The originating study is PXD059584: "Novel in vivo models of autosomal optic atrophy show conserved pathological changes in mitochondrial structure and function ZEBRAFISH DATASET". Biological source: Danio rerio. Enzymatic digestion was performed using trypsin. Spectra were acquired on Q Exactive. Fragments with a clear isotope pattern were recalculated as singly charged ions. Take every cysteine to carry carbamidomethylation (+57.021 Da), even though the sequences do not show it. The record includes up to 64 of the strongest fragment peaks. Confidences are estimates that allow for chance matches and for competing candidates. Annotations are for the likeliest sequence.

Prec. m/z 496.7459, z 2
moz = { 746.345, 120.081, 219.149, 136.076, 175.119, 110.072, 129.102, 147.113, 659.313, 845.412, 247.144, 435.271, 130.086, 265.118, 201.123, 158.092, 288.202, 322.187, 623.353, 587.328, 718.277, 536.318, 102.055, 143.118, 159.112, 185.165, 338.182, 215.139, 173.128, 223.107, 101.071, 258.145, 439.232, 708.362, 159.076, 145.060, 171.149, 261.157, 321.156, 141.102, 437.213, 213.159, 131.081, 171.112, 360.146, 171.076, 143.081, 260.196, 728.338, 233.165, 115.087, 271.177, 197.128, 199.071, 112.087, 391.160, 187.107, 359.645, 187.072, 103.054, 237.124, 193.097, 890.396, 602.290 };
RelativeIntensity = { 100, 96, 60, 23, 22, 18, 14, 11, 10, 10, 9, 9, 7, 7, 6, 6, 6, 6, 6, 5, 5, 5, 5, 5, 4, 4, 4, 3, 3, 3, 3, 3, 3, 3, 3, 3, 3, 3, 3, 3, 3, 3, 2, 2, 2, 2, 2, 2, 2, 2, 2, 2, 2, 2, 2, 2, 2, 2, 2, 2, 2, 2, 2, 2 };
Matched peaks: 175.119 is y(1), 338.182 is y(2), 439.232 is y(3), 602.290 is y(4), 659.313 is y(5), 746.345 is y(6), 845.412 is y(7), 247.144 is b(2), 158.092 is y(1)-NH3, 321.156 is y(2)-NH3, 728.338 is y(6)-H2O, 219.149 is a(2), 145.060 is internal SG, 159.112 is internal VS-CO, 187.107 is internal VS, 237.124 is internal YT-CO, 265.118 is internal YT, 112.087 is imm. R-NH3, 120.081 is imm. F, 136.076 is imm. Y
Proposed sequence: FVSGYTYR
Match probability: 99%
Close rivals: none in contention
PTMs: none | Monoisotopic mass: 991.4763 Da | Intensity explained: 67% | Bond coverage: 7 of 7 | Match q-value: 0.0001 | Protein match: Periostin (postna, A0AC58GMC3) | Precursor neutral mass: 991.477 Da